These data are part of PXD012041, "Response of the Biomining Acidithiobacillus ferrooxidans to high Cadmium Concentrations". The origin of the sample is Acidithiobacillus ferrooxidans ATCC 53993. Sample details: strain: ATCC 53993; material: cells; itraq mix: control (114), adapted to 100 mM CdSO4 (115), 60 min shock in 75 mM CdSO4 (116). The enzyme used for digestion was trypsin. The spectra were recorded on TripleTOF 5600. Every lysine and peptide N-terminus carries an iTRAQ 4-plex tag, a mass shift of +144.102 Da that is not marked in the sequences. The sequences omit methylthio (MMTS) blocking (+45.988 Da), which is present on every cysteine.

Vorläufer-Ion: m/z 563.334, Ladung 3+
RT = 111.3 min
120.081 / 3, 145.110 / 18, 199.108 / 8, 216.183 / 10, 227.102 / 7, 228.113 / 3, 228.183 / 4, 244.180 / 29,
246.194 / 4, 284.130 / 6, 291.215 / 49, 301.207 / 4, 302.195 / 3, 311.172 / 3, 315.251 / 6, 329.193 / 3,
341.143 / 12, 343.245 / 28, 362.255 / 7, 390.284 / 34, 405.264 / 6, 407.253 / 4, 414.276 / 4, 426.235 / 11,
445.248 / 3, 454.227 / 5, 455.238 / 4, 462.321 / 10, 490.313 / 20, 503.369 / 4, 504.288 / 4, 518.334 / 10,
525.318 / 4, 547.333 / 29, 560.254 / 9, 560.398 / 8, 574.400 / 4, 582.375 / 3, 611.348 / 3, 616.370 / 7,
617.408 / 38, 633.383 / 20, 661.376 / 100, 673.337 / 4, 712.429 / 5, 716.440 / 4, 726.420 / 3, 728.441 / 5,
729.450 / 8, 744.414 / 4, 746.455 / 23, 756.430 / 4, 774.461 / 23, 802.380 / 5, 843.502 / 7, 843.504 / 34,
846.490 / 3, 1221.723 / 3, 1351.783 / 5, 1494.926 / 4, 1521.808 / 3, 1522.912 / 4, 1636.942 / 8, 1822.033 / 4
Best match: VVFGNLAPEGGIVK
Probability correct: 99%
PTMs: only the fixed ones; Intensity explained: 72%; Bonds covered: 12 of 13; From protein: Dihydroxy-acid dehydratase (ilvD, A0A2W1KKA0); Residues: 380-393; Observed mass: 1686.980 Da
Fragment matches: 661.376 is b5, 291.215 is y1, 617.408 is y5, 843.504 is y7, 390.284 is y2, 547.333 is b4, 244.180 is b1, 343.245 is b2, 746.455 is y6, 774.461 is b6, 633.383 is a5, 490.313 is b3, 145.110 is cleaved tag, 341.143 is int PEGG, 216.183 is a1, 462.321 is a3, 199.108 is int PE-28, 227.102 is int PE, 315.251 is a2, 728.441 is y6-18, 454.227 is int PEGGI, 503.369 is y3, 120.081 is F immonium